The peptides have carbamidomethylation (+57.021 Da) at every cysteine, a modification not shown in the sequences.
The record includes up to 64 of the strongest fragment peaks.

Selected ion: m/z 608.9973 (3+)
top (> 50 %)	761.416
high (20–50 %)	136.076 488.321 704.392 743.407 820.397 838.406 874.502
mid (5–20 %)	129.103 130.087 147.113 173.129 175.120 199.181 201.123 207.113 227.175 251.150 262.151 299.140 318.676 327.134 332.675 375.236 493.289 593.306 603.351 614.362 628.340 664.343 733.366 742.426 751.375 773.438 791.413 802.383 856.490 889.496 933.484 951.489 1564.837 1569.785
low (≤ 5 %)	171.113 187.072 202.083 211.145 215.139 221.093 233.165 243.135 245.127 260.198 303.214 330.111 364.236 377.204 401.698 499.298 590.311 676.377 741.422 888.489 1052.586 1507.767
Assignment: LHLNDASSLLGTDLLSR
Confidence in the match: confident
Modifications: none; Elemental formula: C78H133N23O27; Explained intensity: 66%; Cleavages seen: 14 of 16; Species: Sordaria macrospora; Order taken from the database: L1-H2, N4-D5
Peak labels: {"y7": 761.416, "b8-H2O": 820.397, "y8": 874.502, "y7-H2O": 743.407, "y4": 488.321, "b8": 838.406, "y6": 704.392, "b9": 951.489, "b9-H2O": 933.484, "b6": 664.343, "b5": 593.306, "y1": 175.120, "LL-CO internal": 199.181, "y8-H2O": 856.490, "b2": 251.150, "b7-H2O": 733.366, "LL internal": 227.175, "y5": 603.351, "y2": 262.151, "SL-CO internal": 173.129, "y3": 375.236, "b7": 751.375, "SL internal": 201.123, "b6++": 332.675, "b3": 364.236, "y2-NH3": 245.127, "LG internal": 171.113, "DA internal": 187.072}

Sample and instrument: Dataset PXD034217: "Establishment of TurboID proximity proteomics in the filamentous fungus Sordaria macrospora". The origin of the sample is Sordaria macrospora. The study establishes TurboID-based proximity labeling (BioID) in the filamentous fungus Sordaria macrospora, using the STRIPAK complex interactor SCI1 as bait. Four biological replicates of a deletion strain complemented with SCI1-TurboID and four of a control strain expressing free TurboID were biotin-boosted, and biotinylated proteins were affinity-enriched and quantified label-free. Sample conditions: material: mycelium; medium: Sordaria Westergaard's medium with 50 nM biotin and 40 mg/L arginine; time: 4 days growth; treatment: biotin boost 10 µM, 30 min; extract: biotin affinity purification (Strep-Tactin). The protease used was trypsin. MS used: Q Exactive HF. The software merged each recognised isotope cluster into one peak at charge 1.